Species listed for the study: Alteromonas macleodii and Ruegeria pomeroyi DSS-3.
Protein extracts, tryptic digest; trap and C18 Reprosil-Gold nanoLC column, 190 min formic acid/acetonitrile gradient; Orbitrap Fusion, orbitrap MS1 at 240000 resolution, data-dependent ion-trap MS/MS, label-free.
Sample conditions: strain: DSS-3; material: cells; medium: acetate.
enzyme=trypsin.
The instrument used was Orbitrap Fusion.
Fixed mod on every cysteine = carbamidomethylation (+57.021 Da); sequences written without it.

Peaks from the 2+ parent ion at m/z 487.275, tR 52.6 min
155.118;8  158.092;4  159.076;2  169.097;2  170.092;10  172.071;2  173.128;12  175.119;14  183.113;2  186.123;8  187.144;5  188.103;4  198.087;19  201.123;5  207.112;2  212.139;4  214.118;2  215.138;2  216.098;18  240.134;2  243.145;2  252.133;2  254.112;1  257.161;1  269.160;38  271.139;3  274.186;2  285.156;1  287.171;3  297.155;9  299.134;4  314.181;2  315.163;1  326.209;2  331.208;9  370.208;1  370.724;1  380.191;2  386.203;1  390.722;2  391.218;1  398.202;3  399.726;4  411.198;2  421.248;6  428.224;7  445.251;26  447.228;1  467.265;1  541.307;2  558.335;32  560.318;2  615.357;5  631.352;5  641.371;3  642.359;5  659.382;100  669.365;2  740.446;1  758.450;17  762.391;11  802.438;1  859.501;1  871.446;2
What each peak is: 175.119: y1, 274.186: y2, 331.208: y3, 445.251: y4, 558.335: y5, 659.382: y6, 758.450: y7, 859.501: y8, 216.098: b3, 315.163: b4, 158.092: y1-17, 257.161: y2-17, 314.181: y3-17, 428.224: y4-17, 541.307: y5-17, 641.371: y6-18, 642.359: y6-17, 740.446: y7-18, 370.724: y7-18^2, 421.248: y8-18^2, 198.087: b3-18, 297.155: b4-18, 398.202: b5-18, 188.103: a3, 287.171: a4, 159.076: int GT, 172.071: int NG, 173.128: int TV-28, 183.113: int TV-18, 187.144: int TL-28, 201.123: int TV, 215.138: int TL, 271.139: int NGV, 285.156: int LNG, 386.203: int TLNG
Rank 1: GGTVTLNGVR
Confidence: almost certain
PTMs: none | Formula: C40H72N14O14 | Calculated mass: 972.5352 Da | Intensity explained: 72% | Backbone bonds with an ion: 8 of 9 | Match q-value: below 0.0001 | Protein match: UPF0173 metal-dependent hydrolase SPO2976 (SPO2976, Q5LP74) | Location: 95-104 | Order not shown by the fragments: none